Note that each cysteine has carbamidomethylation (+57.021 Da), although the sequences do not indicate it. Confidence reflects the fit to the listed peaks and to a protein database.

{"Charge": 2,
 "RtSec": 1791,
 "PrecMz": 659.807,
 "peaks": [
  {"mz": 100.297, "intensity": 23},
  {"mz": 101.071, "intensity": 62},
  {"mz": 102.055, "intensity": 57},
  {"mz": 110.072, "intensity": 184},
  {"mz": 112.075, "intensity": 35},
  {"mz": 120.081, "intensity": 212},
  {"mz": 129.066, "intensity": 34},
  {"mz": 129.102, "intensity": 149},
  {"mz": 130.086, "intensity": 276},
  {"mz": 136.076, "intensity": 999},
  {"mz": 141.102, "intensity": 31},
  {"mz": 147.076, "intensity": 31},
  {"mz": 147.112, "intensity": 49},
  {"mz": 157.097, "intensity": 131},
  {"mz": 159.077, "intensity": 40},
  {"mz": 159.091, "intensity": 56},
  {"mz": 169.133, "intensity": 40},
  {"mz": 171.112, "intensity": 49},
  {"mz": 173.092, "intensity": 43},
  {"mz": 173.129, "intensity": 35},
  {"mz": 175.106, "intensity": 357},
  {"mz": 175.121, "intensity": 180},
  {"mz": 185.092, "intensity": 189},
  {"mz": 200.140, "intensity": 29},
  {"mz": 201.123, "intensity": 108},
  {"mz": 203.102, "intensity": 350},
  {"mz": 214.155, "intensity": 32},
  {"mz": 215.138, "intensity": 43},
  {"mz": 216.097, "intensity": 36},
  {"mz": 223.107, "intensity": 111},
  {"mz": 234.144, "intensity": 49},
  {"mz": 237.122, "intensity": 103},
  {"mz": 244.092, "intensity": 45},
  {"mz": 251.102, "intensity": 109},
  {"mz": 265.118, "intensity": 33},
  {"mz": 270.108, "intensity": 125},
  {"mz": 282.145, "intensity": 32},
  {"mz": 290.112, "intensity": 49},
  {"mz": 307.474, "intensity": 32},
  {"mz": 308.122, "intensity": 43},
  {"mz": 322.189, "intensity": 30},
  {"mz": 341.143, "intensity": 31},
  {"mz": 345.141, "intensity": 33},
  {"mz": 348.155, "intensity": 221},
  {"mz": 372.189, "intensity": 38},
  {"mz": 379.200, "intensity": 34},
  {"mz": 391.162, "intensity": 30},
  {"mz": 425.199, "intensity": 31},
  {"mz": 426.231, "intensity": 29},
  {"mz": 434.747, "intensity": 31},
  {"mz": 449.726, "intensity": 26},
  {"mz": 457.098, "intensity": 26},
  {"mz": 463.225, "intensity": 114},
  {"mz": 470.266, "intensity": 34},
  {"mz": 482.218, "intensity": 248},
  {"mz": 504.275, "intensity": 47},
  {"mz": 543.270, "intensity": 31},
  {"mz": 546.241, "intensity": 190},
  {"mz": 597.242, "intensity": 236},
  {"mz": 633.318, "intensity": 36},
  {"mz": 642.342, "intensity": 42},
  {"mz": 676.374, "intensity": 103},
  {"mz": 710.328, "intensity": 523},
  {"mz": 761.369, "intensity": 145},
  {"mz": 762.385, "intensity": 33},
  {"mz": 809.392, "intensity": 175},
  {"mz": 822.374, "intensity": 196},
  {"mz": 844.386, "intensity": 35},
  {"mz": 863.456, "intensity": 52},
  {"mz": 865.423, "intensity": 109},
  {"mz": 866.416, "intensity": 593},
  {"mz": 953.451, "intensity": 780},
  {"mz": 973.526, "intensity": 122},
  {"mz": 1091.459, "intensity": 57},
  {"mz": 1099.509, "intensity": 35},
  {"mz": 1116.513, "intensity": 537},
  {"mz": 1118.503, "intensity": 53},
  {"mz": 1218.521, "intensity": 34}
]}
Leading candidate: TTYSGVIDCFR (near certain)
Chemical formula: C57H87N15O19S
Share of listed intensity explained: 66%
Bond coverage: 9 of 10
Measured neutral mass: 1317.599 Da
Order taken from the database: none
Ions assigned: 120.081: immonium F, 129.102: GV-CO internal, 136.076: immonium Y, 157.097: GV internal, 175.106: a2, 175.121: y1, 185.092: b2-H2O, 203.102: b2, 223.107: YS-CO internal, 237.122: TY-CO internal, 251.102: YS internal, 265.118: TY internal, 290.112: YSG-H2O internal, 308.122: YSG internal, 322.189: y2, 348.155: b3-H2O, 425.199: y7-NH3^2, 482.218: y3, 597.242: y4, 710.328: y5, 809.392: y6, 866.416: y7, 953.451: y8, 1116.513: y9

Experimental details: In terms of species, the sample is from Homo sapiens. Recorded for this sample: run type: fraction series; strain: Hep3B; material: cells; health: hepatocellular carcinoma; method: Q Exactive, data-dependent LC-MS/MS; fraction: fraction 7. Fragmentation | HCD.